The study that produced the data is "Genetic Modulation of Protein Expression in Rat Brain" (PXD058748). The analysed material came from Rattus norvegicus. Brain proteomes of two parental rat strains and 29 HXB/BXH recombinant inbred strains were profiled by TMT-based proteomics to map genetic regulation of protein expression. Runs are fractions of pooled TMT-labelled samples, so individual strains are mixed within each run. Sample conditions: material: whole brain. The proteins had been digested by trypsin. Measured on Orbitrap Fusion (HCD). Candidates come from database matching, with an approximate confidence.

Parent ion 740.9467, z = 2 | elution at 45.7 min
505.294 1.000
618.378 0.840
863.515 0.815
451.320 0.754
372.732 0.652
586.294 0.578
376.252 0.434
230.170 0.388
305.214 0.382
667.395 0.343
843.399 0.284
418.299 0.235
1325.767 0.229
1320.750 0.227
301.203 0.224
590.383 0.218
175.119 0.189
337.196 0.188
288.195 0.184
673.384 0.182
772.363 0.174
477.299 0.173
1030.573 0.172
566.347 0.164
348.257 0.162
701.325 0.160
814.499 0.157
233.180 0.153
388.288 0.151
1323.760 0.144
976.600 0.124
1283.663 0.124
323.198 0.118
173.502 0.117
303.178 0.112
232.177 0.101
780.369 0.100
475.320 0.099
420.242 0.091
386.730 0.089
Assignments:
505.294 b2
618.378 b3
863.515 y5
451.320 y1
376.252 b1
305.214 tag ion
667.395 y3
590.383 a3
477.299 a2
1030.573 b7
566.347 y2
348.257 a1
814.499 b5
976.600 y6
Sequence: [TMTpro]-AELPVTDK[TMTpro]
P(correct): 99%
Elemental formula: C54[13C]14H115N11[15N]4O20 | Calculated mass: 1479.8794 Da | Share of listed intensity explained: 52% | Source protein: Nucleoporin 214 (Nup214, D4ACK1) | Organism: Rattus norvegicus | Observed mass: 1479.879 Da